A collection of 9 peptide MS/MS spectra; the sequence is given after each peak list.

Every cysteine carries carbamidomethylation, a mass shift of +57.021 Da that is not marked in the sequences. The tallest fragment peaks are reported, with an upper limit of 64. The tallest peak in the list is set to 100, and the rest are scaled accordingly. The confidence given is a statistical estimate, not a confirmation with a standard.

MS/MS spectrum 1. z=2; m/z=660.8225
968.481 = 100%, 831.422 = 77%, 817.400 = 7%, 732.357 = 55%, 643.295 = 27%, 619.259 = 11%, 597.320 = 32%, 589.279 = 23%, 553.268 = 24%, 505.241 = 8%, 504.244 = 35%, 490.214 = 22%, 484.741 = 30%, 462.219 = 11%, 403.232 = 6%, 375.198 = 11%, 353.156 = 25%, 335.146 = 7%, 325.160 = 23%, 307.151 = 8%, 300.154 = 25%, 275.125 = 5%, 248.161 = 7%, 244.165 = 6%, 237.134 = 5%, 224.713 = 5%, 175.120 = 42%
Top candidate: GASHHVLDEAER (0.99)
Interpreted peaks: 175.120: y1+, 237.134: internal HV, 275.125: internal HH, 325.160: a4+, 335.146: b4-H2O+, 353.156: b4+, 375.198: y3+, 462.219: a5+, 484.741: y8++, 490.214: b5+, 504.244: y4+, 553.268: y9++, 589.279: b6+, 619.259: y5+, 732.357: y6+, 817.400: b8+, 831.422: y7+, 968.481: y8+

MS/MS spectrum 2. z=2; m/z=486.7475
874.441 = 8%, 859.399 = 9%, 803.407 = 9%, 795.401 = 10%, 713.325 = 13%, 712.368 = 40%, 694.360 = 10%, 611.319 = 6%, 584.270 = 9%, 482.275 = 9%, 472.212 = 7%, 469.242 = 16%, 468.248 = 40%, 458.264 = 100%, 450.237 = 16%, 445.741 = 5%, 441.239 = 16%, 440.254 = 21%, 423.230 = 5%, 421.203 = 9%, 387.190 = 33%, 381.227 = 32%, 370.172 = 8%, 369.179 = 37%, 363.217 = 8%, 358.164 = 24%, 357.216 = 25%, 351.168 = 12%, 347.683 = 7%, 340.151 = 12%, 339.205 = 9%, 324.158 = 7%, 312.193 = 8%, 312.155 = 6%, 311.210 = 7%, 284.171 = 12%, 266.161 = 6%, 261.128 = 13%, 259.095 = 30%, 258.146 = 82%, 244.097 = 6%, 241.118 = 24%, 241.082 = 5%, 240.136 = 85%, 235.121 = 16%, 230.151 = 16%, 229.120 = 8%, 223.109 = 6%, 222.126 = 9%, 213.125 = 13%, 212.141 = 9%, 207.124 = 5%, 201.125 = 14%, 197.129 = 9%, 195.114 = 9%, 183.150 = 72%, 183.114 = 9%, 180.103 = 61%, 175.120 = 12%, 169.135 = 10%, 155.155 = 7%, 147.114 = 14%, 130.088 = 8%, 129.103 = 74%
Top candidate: LM[+15.9949]TETPHK (0.90)
Interpreted peaks: 129.103: y1-H2O+, 130.088: y1-NH3+, 147.114: y1+, 197.129: b2-CH4SO+, 261.128: b2+, 266.161: y2-H2O+, 284.171: y2+, 347.683: y6-H2O++, 363.217: y3-H2O+, 381.227: y3+, 421.203: y7-H2O++, 482.275: y4+, 611.319: y5+, 694.360: y6-H2O+, 712.368: y6+, 795.401: y7-CH4SO+, 859.399: y7+

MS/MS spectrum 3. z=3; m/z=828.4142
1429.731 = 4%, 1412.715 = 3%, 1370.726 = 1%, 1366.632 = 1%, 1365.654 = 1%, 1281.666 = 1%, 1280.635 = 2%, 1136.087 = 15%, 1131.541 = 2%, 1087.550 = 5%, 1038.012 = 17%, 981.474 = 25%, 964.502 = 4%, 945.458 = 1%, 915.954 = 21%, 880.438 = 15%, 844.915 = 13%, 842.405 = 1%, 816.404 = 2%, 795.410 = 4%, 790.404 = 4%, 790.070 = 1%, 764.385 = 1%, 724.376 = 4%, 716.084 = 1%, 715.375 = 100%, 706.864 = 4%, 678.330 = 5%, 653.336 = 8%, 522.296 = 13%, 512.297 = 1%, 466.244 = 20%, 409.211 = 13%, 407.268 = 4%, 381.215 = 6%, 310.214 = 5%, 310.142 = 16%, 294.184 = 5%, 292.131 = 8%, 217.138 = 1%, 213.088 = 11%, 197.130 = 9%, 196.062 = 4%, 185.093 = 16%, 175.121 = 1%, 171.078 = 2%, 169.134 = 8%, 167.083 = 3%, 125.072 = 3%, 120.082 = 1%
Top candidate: DPPVLMAAGSDPALWQRPDSFGR (0.99)
Interpreted peaks: 120.082: imm F, 169.134: internal PV-CO, 175.121: y1+, 185.093: a2+, 197.130: internal PV, 213.088: b2+, 292.131: b3-H2O+, 294.184: internal PPV, 310.142: b3+, 310.214: internal PVL, 381.215: a4+, 407.268: internal PPVL, 409.211: b4+, 466.244: y4+, 512.297: internal PVLMA, 522.296: b5+, 653.336: b6+, 678.330: y6+, 706.864: y12-NH3++, 715.375: y12++, 724.376: b7+, 790.070: y22+++, 795.410: b8+, 816.404: y14++, 844.915: y15++, 880.438: y16++, 915.954: y17++, 945.458: y8-NH3+, 981.474: y18++, 1038.012: y19++, 1087.550: y20++, 1131.541: y9-NH3+, 1136.087: y21++, 1412.715: y12-NH3+, 1429.731: y12+

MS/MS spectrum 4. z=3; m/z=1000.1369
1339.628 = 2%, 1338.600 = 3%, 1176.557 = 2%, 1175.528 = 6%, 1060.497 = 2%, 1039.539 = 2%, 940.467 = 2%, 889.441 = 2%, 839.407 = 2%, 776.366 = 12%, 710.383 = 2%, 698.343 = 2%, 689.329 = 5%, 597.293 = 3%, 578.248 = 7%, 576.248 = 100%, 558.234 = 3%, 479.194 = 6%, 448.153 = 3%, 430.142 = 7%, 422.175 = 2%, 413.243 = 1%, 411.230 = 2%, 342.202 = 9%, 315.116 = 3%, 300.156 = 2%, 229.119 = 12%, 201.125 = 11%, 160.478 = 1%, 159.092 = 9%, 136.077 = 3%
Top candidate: DLIADSIETVMSAQWYDGNISIPGCDK (0.90)
Interpreted peaks: 136.077: imm Y, 159.092: imm W, 201.125: a2+, 229.119: b2+, 300.156: internal IAD, 342.202: b3+, 413.243: b4+, 422.175: y3+, 430.142: internal PGCD, 479.194: y4+, 558.234: y5-H2O+, 576.248: y5+, 597.293: b6-H2O+, 689.329: y6+, 710.383: b7-H2O+, 776.366: y7+, 839.407: b8-H2O+, 889.441: y8+, 940.467: b9-H2O+, 1039.539: b10-H2O+, 1060.497: y10+, 1175.528: y11+, 1338.600: y12+

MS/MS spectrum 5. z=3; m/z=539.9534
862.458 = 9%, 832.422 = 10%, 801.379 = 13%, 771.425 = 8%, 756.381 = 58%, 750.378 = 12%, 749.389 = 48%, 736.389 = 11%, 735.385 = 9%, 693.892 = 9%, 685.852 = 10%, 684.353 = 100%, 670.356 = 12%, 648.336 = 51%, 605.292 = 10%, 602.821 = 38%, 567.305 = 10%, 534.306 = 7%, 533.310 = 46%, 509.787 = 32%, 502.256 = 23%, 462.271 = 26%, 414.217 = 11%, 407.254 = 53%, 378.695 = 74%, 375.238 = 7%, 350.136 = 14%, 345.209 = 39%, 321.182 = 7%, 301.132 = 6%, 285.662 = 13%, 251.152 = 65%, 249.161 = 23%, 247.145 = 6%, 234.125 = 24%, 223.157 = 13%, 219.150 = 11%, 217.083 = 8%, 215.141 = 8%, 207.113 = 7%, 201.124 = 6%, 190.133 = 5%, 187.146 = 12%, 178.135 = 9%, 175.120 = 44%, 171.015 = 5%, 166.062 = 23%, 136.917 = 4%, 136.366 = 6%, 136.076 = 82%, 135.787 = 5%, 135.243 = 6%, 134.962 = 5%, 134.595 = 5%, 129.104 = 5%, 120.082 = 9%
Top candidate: LHYADLTDASSLRR (0.90)
Interpreted peaks: 136.076: imm Y, 175.120: y1+, 223.157: a2+, 234.125: b4-H2O++, 251.152: b2+, 345.209: y6++, 350.136: internal YAD, 414.217: b3+, 502.256: y13+++, 509.787: y9++, 567.305: y10++, 602.821: y11++, 684.353: y12++

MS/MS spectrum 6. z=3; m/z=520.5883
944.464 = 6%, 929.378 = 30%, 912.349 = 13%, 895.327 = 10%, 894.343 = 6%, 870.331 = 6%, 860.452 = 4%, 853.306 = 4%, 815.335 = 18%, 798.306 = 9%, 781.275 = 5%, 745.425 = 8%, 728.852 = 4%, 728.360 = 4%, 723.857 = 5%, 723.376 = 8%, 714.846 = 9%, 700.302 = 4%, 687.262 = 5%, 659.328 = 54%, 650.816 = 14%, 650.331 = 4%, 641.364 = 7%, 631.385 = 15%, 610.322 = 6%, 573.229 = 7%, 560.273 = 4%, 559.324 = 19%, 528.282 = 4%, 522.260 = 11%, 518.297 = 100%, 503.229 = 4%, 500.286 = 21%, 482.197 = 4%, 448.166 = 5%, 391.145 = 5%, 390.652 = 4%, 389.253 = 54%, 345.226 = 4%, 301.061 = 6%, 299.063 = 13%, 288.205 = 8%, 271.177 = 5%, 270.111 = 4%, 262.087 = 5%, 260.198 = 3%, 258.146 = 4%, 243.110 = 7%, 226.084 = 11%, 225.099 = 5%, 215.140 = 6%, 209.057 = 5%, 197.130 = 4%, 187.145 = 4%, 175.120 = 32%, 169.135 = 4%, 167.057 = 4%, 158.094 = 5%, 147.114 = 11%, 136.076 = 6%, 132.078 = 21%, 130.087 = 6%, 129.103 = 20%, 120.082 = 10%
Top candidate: NQGREDDNIETIR (0.99)
Interpreted peaks: 158.094: y1-NH3+, 175.120: y1+, 187.145: internal TI-CO, 197.130: internal TI-H2O, 215.140: internal TI, 225.099: b2-H2O+, 226.084: b2-NH3+, 243.110: b2+, 271.177: y2-NH3+, 288.205: y2+, 389.253: y3+, 500.286: y4-H2O+, 518.297: y4+, 631.385: y5+, 650.816: y11-NH3++, 659.328: y11++, 700.302: b6+, 714.846: y12-NH3++, 745.425: y6+, 798.306: b7-NH3+, 815.335: b7+, 860.452: y7+, 912.349: b8-NH3+, 929.378: b8+

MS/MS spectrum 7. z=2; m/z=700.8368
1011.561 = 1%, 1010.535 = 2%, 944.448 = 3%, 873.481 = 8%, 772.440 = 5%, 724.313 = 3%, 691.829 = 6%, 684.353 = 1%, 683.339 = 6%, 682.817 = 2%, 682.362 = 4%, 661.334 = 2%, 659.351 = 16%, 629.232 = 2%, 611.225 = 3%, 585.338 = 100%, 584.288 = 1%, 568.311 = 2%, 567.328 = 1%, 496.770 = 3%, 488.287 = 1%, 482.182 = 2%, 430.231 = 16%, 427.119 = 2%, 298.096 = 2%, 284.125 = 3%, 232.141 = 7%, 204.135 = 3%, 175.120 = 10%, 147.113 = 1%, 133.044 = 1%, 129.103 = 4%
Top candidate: ETCHTLPQSATR (0.90)
Interpreted peaks: 133.044: imm C(cam), 175.120: y1+, 496.770: y9-H2O++, 611.225: b5-H2O+, 629.232: b5+, 659.351: y6+, 691.829: precursor-H2O++, 724.313: b6-H2O+, 772.440: y7+, 873.481: y8+, 1010.535: y9+

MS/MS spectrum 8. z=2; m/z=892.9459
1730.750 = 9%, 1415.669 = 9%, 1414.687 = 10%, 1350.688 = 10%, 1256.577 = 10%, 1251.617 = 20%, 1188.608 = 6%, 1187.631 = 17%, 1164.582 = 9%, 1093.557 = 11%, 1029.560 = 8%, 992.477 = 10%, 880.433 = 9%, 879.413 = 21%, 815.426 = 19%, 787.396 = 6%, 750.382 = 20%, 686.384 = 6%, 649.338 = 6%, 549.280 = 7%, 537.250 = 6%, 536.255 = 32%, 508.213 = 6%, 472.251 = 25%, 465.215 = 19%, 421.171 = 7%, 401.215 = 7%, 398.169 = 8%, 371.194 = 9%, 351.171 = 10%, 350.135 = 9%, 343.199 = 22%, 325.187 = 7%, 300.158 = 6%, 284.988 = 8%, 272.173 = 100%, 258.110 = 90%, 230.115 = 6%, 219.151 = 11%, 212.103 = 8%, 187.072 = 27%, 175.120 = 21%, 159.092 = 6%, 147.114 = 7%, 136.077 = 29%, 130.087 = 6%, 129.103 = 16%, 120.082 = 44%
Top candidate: ADAIYSATLETIANM[+15.9949]GK (0.99)
Interpreted peaks: 129.103: y1-H2O+, 130.087: y1-NH3+, 136.077: imm Y, 147.114: y1+, 187.072: b2+, 230.115: a3+, 258.110: b3+, 300.158: internal DAI, 343.199: a4+, 351.171: y3+, 371.194: b4+, 401.215: y4-CH4SO+, 465.215: y4+, 472.251: y5-CH4SO+, 536.255: y5+, 649.338: y6+, 686.384: y7-CH4SO+, 750.382: y7+, 815.426: y8-CH4SO+, 879.413: y8+, 1029.560: y10-CH4SO+, 1093.557: y10+, 1164.582: y11+, 1187.631: y12-CH4SO+, 1251.617: y12+, 1350.688: y13-CH4SO+, 1414.687: y13+

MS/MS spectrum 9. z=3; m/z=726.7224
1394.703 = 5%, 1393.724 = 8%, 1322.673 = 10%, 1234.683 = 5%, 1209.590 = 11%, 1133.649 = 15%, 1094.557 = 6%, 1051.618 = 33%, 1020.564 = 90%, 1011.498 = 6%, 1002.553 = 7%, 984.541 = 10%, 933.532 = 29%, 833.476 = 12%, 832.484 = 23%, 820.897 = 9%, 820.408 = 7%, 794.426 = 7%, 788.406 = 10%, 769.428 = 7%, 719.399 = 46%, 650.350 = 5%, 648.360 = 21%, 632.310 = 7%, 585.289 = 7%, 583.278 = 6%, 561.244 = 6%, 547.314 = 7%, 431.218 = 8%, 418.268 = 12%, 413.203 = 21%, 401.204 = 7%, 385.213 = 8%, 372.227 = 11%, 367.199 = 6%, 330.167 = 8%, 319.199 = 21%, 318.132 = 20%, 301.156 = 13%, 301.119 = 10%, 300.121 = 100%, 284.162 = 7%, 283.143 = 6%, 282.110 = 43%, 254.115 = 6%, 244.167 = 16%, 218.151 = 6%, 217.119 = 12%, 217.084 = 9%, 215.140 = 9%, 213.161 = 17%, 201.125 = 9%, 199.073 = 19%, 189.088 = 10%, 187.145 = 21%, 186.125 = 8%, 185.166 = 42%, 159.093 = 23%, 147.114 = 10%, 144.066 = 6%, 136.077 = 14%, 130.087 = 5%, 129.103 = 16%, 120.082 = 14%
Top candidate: VLGSVTDLALDNSVENGHLPK (0.90)
Interpreted peaks: 129.103: y1-H2O+, 130.087: y1-NH3+, 147.114: y1+, 185.166: a2+, 213.161: b2+, 244.167: y2+, 648.360: y6-NH3+, 794.426: y7+, 1094.557: y10+, 1209.590: y11+, 1322.673: y12+, 1393.724: y13+

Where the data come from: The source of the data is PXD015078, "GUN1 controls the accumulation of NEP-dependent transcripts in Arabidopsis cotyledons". The biological material was derived from Arabidopsis thaliana. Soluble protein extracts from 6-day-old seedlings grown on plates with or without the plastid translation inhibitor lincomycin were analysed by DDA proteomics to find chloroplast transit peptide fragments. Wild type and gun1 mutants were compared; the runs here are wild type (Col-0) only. Proteolysis was carried out with trypsin. For these measurements the instrument was Q Exactive.